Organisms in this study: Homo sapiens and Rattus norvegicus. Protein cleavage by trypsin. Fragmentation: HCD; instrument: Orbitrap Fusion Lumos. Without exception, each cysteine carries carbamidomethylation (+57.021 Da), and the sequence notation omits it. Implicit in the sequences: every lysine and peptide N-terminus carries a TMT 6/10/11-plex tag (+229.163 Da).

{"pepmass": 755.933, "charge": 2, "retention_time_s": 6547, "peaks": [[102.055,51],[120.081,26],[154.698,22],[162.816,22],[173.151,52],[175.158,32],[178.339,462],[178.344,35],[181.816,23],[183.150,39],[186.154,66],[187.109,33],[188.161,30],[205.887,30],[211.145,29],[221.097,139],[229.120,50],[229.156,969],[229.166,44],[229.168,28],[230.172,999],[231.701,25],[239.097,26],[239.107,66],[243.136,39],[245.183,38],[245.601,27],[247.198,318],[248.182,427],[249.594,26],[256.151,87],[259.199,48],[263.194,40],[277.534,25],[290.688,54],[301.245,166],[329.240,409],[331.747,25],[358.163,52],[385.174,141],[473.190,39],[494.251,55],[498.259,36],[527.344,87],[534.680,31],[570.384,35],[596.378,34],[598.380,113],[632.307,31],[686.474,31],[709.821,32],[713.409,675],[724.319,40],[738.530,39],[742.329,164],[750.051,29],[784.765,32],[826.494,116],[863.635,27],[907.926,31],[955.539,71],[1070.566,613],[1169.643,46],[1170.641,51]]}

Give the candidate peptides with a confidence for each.
VPTADLEDVLPL
Assignment confidence: 99%

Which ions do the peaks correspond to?
102.055 immonium E, 211.145 y2-18, 229.120 internal DL, 229.156 y2, 230.172 cleaved tag, 243.136 internal LE, 301.245 a1, 329.240 b1, 358.163 internal DLE, 385.174 internal PTAD, 473.190 internal DLED, 498.259 internal PTADL, 527.344 b3, 570.384 a4, 598.380 b4, 713.409 b5, 826.494 b6, 955.539 b7, 1070.566 b8, 1169.643 b9, 1170.641 b9 M+1

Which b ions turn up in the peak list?
b1, b3, b4, b5, b6, b7, b8 and b9.

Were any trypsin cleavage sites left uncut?
No.